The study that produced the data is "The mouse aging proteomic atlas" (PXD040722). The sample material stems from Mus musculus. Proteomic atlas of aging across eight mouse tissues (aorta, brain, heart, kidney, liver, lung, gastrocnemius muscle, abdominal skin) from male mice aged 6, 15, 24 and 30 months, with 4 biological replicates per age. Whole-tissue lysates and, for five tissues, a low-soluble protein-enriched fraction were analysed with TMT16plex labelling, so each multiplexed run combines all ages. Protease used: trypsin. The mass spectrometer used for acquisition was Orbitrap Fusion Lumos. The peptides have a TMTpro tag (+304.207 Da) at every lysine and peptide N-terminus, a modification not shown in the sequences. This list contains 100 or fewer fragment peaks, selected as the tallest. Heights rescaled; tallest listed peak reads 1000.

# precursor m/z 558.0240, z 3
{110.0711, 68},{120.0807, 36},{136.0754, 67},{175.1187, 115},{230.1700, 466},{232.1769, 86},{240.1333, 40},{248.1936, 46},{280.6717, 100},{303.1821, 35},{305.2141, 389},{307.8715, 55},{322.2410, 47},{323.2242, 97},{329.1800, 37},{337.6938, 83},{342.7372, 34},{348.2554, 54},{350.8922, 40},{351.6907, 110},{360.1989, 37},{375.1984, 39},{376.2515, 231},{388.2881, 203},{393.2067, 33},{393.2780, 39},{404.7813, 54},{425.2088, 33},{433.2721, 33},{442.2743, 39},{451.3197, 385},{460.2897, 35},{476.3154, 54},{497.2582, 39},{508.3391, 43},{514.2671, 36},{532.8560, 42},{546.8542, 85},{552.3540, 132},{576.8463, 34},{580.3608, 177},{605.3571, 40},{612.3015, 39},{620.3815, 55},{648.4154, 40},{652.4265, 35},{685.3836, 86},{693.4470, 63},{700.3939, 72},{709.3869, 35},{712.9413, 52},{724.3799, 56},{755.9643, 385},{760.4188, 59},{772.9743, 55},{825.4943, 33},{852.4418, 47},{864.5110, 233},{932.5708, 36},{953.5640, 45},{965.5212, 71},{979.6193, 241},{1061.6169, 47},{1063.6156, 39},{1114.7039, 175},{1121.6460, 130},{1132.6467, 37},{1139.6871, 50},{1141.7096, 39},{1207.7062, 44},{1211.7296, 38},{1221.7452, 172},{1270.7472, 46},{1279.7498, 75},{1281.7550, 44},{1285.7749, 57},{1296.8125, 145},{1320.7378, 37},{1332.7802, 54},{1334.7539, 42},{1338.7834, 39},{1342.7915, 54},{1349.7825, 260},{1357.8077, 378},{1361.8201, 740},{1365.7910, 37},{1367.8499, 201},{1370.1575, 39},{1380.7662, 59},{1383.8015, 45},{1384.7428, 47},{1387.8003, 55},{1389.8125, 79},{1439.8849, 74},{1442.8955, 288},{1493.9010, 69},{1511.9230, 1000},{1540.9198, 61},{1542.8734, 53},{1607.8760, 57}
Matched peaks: tag ion = 305.2141, a1 = 348.2554, b1 = 376.2515, b2++ = 404.7813, y1 = 451.3197, b5++ = 546.8542, precursor-NH3+++ = 552.3540, y2 = 580.3608, y3 = 693.4470, y5 = 864.5110, b4 = 979.6193, b6 = 1221.7452, y6 = 1296.8125
ID: AKGNLEK
ID confidence: highly likely
Modified residues: only the fixed ones
Elemental formula: C56[13C]21H133N13[15N]6O20
Monoisotopic mass: 1671.0501 Da
Mass error: +0.0 ppm
Matched intensity: 23%
Residues the ladder does not order: G3-N4